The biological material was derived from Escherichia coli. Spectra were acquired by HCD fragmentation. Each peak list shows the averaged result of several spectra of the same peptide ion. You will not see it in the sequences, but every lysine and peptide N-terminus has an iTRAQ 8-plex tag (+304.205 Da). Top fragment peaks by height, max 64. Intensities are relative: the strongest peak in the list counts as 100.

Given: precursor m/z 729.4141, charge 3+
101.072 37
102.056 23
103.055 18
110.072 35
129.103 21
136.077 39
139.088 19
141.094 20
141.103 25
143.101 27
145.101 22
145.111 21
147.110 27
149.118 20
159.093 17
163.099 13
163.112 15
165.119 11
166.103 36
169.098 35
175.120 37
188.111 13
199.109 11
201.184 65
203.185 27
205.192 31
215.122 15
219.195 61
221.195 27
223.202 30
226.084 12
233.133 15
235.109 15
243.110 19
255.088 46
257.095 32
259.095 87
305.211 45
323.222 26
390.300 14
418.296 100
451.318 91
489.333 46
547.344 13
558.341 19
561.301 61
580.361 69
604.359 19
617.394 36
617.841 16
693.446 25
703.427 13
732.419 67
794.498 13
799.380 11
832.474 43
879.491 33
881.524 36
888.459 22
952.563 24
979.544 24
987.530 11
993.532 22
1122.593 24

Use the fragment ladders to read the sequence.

Neutral precursor mass: 2185.220 Da, from m/z 729.4141 at charge 3+.

y ions: C-terminus first, starting mass water plus a proton (19.018):
y1 451.318: +432.300 = K(+304.21)
y2 580.361: +129.043 = E
y3 693.446: +113.085 = L/I
y4 794.498: +101.052 = T
y5 881.524: +87.026 = S
y6 952.563: +71.039 = A
Taking the last y ion from MH+ leaves 1233.66 = a gap, left open

b ladder from the N-terminus, baseline proton = 1.007:
b1 418.296: +417.289 = L/I with the terminal +304.21
b2 489.333: +71.037 = A
b3 617.394: +128.061 = Q
b4 732.419: +115.025 = D
b5 879.491: +147.072 = F
b6 993.532: +114.041 = N

Given the precursor mass, the b ion at 993.532 and the y ion at 952.563 break bonds that are 241.14 apart: perhaps L/I + Q (order unknown)

These steps get as far as LAQDFN{241.14}ASTLEK, leaving the gaps open. I and L are not distinguished.

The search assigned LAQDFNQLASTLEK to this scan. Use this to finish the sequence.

Gap 241.14 -> QL (241.143)
Whole peptide: calculated 2185.220 Da, measured 2185.220.

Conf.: very high, 99%
Fragment matches: Q immonium = 101.072, E immonium = 102.056, intact tag = 305.211, a1 = 390.300, b1 = 418.296, y1 = 451.318, b2 = 489.333, y2 = 580.361, b3 = 617.394, y3 = 693.446, b4 = 732.419, y4 = 794.498, b5 = 879.491, y5 = 881.524, y6 = 952.563, b6 = 993.532